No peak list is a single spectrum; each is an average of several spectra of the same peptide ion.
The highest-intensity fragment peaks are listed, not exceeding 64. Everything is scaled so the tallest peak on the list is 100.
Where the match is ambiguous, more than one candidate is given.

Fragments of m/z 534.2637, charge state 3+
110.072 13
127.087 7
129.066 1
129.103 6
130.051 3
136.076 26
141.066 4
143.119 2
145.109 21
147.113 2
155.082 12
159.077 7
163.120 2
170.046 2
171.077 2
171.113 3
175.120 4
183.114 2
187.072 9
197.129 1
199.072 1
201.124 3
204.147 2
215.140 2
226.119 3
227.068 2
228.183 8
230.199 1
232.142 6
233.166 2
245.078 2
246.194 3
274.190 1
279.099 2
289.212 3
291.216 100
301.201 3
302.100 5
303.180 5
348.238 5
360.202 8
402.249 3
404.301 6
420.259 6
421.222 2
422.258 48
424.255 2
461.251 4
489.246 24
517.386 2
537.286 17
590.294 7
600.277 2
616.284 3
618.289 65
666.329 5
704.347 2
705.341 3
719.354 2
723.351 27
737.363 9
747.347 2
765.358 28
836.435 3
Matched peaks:
- 291.216: y1
- 618.289: b5
- 422.258: y2
- 765.358: b6
- 723.351: y5
- 489.246: b4
- 145.109: intact tag
- 537.286: y3
- 187.072: internal GE
- 737.363: a6
- 360.202: b3
- 590.294: a5
- 159.077: internal GE-CO
- 232.142: b1
- 302.100: internal GED
- 303.180: b2
- 666.329: y4
- 461.251: a4
- 171.113: internal LG
- 705.341: y5-H2O
- 836.435: y6
- 143.119: internal LG-CO
- 600.277: b5-H2O
- 245.078: internal ED
- 747.347: b6-H2O
- 227.068: internal ED-H2O
- 204.147: a1
- 274.190: y1-NH3
- 129.066: internal AG
Top hit: [+144.1021]-SAGEEFLGEDMK[+144.1021], 99%
Modifications: an iTRAQ 4-plex tag on the N-terminus and an iTRAQ 4-plex tag on K12
Monoisotopic mass: 1599.7694 Da
Cleavages seen: 11 of 11
Residues the ladder does not order: none

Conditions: The sample was obtained from Plasmodium falciparum. Fragmentation was done with HCD.